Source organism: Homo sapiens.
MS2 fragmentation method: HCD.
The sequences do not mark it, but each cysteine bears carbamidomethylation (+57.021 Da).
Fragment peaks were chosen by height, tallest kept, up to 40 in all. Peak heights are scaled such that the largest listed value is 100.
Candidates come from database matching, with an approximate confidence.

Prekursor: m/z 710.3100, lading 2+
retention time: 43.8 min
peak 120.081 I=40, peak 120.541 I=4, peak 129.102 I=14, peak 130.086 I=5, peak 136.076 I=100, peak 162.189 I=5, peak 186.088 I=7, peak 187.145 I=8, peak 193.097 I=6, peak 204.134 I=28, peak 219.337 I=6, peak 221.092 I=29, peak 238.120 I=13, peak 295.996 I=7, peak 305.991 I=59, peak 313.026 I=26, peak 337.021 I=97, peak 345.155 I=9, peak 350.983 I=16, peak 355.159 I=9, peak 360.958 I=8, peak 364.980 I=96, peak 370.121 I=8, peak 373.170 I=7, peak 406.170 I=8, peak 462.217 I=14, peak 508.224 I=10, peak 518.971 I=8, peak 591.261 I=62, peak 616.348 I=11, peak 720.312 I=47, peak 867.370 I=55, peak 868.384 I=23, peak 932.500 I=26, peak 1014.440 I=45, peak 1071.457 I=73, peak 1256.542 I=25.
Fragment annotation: 204.134 y2 +GK, 462.217 y4 +EE, 591.261 y5 +E, 720.312 y6 +E, 867.370 y7 +F, 1014.440 y8 +F, 1071.457 y9 +G, 1256.542 y11 +GQ, 221.092 b2 +YG, 406.170 b4 +QG, 129.102 y1-H2O, 130.086 y1-NH3, 193.097 a2, 186.088 internal GQ, 120.081 imm(F), 136.076 imm(Y)
Possible sequences:
- YGQGFFEEEEGK 99%
PTMs: none; Error: +4.5 ppm; Matched intensity: 55%; Species: Homo sapiens; Neutral mass: 1418.605 Da; Stretches of unproven order: G11-K12